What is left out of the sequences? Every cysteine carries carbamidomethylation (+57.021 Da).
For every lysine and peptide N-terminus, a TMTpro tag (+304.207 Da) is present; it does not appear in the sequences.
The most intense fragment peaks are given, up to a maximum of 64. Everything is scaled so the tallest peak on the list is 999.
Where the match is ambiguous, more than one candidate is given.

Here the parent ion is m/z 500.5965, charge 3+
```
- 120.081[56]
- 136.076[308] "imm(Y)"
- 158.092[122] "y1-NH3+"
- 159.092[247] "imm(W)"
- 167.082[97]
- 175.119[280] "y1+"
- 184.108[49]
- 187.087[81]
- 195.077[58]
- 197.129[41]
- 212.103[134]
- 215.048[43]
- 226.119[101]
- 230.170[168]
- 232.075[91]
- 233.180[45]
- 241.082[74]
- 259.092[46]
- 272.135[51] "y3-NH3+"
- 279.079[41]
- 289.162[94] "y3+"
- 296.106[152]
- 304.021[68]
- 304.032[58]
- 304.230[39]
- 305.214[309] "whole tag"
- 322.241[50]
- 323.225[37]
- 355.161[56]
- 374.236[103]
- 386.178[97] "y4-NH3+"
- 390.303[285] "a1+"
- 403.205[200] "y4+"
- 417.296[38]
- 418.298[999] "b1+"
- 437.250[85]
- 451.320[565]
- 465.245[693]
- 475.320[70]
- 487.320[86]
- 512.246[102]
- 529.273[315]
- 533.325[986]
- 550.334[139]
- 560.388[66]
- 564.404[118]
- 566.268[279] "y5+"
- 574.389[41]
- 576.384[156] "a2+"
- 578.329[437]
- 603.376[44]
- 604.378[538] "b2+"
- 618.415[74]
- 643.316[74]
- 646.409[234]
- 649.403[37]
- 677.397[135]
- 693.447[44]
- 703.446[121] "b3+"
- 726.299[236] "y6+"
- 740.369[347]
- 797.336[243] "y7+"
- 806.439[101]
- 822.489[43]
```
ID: LWVACYNGGR
Reliability: 99%
Runners-up: none close
Modifications: only the fixed ones
Molecular formula: C61[13C]7H103N17[15N]2O17S
Monoisotopic mass: 1498.7676 Da
Intensity explained: 41%
Backbone bonds with an ion: 8 of 9
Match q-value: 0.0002
Protein: Regucalcin (Rgn, Q03336)
Protein's organism: Rattus norvegicus
Measured neutral mass: 1498.768 Da
Stretches of unproven order: none
Looks chimeric with: CLVEELK (3+), giving y1+ (451.320), y2+ (564.404), b2+ (578.329), b3+ (677.397), y3+ (693.447), b4+ (806.439), y4+ (822.489)

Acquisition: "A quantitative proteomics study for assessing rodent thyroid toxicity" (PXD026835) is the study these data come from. The sample under study is from Rattus norvegicus. Conditions of this sample: strain: Wistar (RjHan:WI), male; material: liver; fraction: 2. Peptides were generated by digestion with trypsin. Note that the data were acquired on Q Exactive HF with HCD fragmentation.